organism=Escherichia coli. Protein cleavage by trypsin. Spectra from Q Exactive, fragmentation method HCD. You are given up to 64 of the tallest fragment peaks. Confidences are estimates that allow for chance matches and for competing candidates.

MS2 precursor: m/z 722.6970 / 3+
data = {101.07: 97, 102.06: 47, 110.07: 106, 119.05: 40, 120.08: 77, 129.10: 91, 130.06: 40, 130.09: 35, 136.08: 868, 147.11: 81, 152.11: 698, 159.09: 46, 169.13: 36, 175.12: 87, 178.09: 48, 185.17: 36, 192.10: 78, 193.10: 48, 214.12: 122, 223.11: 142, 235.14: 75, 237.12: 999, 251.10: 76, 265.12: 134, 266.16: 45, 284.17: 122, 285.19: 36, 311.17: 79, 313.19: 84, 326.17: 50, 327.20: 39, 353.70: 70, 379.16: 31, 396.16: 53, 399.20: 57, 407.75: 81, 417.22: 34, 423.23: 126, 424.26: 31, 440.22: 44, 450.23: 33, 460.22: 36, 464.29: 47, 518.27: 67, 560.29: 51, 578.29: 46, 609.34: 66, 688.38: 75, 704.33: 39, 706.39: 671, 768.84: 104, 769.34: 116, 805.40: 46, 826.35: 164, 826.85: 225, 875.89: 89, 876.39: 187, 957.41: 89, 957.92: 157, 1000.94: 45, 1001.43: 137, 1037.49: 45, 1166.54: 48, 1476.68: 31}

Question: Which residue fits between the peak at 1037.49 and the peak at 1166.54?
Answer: Gap: 129.05 | Match: glutamate (E) | Residue mass: 129.04

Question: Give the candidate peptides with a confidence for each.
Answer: {"TYGGVVLNK(+68.03)EESDPPIDHK": "99%"}

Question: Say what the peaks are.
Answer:
237.12,a2
136.08,imm. Y
706.39,y6
265.12,b2
423.23,internal-DPPI
214.12,internal-GGV
284.17,y2
110.07,imm. H
129.10,y1-18
313.19,internal-GGVV
147.11,y1
311.17,internal-NK(+68.03)
688.38,y6-18
353.70,y6^2
609.34,y5
399.20,y3
326.17,internal-K(+68.03)E
1166.54,y10
102.06,imm. E
1037.49,y9
266.16,y2-18
440.22,internal-NK(+68.03)E
327.20,internal-VLN
460.22,b5-18
130.09,y1-17
424.26,internal-LNK(+68.03)
379.16,b4

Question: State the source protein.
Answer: Glucitol operon repressor (srlR, P15082), residues 52 to 70.

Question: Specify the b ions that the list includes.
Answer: b2 and b4.